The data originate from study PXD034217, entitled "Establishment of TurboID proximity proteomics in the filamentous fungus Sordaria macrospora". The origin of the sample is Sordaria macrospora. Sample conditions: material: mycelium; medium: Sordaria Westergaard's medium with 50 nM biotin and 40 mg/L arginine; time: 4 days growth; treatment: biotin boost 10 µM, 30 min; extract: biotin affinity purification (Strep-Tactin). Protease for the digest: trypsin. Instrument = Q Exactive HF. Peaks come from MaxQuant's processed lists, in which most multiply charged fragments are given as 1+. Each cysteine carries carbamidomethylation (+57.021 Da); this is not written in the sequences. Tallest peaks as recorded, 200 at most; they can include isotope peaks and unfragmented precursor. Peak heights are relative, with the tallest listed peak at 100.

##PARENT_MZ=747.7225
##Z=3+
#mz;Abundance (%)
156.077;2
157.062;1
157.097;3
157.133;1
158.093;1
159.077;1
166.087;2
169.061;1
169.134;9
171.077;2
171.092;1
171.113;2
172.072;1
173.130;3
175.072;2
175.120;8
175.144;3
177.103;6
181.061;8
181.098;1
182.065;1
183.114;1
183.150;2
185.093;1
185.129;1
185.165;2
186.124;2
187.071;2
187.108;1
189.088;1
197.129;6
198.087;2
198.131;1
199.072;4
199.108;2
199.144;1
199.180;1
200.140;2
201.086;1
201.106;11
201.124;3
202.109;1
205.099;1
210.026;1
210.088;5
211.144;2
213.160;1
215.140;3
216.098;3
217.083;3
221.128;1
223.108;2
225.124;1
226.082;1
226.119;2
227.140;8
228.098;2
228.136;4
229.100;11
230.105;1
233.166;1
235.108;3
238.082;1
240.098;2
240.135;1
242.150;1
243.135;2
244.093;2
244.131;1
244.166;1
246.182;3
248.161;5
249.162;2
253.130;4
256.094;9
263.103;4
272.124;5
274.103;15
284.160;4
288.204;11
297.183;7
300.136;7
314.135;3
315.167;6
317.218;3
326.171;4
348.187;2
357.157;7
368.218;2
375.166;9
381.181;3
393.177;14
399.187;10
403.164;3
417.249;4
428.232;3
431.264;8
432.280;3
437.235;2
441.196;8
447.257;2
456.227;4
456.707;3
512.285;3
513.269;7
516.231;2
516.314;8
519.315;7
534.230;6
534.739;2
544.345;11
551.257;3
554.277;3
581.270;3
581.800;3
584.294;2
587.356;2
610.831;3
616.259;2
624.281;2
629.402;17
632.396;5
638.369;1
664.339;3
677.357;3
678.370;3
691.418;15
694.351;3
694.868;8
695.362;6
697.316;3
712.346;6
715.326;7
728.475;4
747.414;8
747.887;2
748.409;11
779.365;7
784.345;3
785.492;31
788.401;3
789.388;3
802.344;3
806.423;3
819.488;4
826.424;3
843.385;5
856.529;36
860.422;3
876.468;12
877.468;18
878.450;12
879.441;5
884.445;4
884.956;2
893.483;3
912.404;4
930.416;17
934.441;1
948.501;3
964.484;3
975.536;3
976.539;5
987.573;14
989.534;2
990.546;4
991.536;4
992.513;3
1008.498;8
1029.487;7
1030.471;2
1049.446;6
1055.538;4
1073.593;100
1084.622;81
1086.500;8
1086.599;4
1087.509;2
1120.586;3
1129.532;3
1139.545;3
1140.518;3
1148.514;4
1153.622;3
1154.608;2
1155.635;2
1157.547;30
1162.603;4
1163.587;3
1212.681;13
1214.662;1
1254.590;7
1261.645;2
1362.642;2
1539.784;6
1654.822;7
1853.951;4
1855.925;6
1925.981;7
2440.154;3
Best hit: KADPTDSSQVGAPMAGVLVELR (confidence 99%)
Modifications: none
Molecular formula: C95H161N27O33S
Theoretical neutral mass: 2240.1471 Da
Cleavages seen: 17 of 21
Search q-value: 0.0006
Precursor neutral mass: 2240.146 Da
Fragment assignments: y10 at 1084.622, y8 at 856.529, y7 at 785.492, b12 at 1157.547, b9 at 930.416, y5 at 629.402, y9 at 987.573, y12 at 1212.681, y2 at 288.204, y1 at 175.120, y4 at 516.314, b11 at 1086.500, b5 at 513.269, internal GAPM at 357.157, b13 at 1254.590, internal APM at 300.136, b10 at 1029.487, b7 at 715.326, b3 at 315.167, internal PMAGV at 456.227, internal VGA at 228.136, y6 at 728.475, y3 at 417.249, b9-H2O at 912.404, internal DPT at 314.135, b7-H2O at 697.316, b12-H2O at 1139.545, b12-NH3 at 1140.518, b9-H2O^2 at 456.707, b8-H2O at 784.345, internal PTDSSQ at 616.259, b11 M+1 at 1087.509, b2 at 200.140, internal GAP at 226.119, b2-NH3 at 183.114, y1-NH3 at 158.093